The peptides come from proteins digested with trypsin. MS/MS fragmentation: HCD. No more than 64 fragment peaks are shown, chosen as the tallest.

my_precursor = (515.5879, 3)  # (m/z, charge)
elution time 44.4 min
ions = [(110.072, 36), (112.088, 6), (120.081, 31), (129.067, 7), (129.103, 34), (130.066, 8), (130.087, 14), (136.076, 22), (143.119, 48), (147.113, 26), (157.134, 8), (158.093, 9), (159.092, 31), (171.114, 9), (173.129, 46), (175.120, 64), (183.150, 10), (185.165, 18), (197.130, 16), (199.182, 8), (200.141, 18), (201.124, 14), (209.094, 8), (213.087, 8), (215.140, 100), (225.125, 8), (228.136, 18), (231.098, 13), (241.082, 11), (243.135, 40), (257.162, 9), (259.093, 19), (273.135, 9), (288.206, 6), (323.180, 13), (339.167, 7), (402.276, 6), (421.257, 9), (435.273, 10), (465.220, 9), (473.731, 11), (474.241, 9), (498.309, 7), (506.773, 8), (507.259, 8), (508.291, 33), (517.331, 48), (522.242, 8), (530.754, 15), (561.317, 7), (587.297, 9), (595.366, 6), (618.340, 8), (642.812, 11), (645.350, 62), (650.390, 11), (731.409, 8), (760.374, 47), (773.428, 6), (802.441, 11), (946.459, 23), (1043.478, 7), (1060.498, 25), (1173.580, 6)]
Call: LEELNWDHSFVR (high)
PTMs: none
Elemental formula: C70H101N19O21
Precursor mass error: -0.0 ppm
Bonds covered: 9 of 11
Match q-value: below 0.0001
Order taken from the database: L1-E2, F10-V11
Assignments: immonium H (110.072) | immonium R-NH3 (112.088) | immonium F (120.081) | y1-NH3 (158.093) | immonium W (159.092) | y1 (175.120) | int. LN-CO (200.141) | a2 (215.140) | b2-H2O (225.125) | int. LN (228.136) | int. EE-CO (231.098) | int. EE-H2O (241.082) | b2 (243.135) | y2-NH3 (257.162) | int. EE (259.093) | y5(2+) (323.180) | y3 (421.257) | y7-NH3(2+) (465.220) | y7(2+) (473.731) | y4 (508.291) | y8-NH3(2+) (522.242) | y8(2+) (530.754) | y9(2+) (587.297) | y10-H2O(2+) (642.812) | y5 (645.350) | y6 (760.374) | y7 (946.459) | y8-NH3 (1043.478) | y8 (1060.498) | y9 (1173.580)